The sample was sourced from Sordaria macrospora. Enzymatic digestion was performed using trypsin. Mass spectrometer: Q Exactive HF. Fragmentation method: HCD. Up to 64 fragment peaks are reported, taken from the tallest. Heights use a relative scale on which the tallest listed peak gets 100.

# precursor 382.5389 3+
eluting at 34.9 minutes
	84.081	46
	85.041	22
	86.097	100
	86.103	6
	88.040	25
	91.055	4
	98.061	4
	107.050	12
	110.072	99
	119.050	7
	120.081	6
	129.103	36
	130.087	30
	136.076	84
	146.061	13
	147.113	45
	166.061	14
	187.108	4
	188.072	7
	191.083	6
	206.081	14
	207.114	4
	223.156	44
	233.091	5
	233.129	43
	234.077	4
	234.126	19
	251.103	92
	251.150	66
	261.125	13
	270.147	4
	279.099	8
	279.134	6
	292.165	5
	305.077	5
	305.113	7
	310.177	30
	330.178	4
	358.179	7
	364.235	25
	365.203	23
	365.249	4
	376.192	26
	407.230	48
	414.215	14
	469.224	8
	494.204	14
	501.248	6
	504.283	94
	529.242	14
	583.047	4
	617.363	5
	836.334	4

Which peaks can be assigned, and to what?
* 84.081 = imm. K-NH3
* 86.097 = imm. L/I
* 88.040 = a1
* 110.072 = imm. H
* 129.103 = y1-H2O
* 130.087 = y1-NH3
* 136.076 = imm. Y
* 147.113 = y1
* 223.156 = LH-CO internal
* 233.129 = PY-CO internal
* 251.103 = a2
* 251.150 = LH internal
* 261.125 = PY internal
* 279.099 = b2
* 292.165 = y2-H2O
* 310.177 = y2
* 358.179 = PPY internal
* 364.235 = LHI internal
* 407.230 = y3
* 414.215 = YLH internal
* 501.248 = a4
* 504.283 = y4
* 529.242 = b4
* 617.363 = y5

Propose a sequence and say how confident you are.
DYLHIPPYK - almost certain

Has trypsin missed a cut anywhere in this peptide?
It has none.

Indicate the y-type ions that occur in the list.
y1, y2, y3, y4 and y5.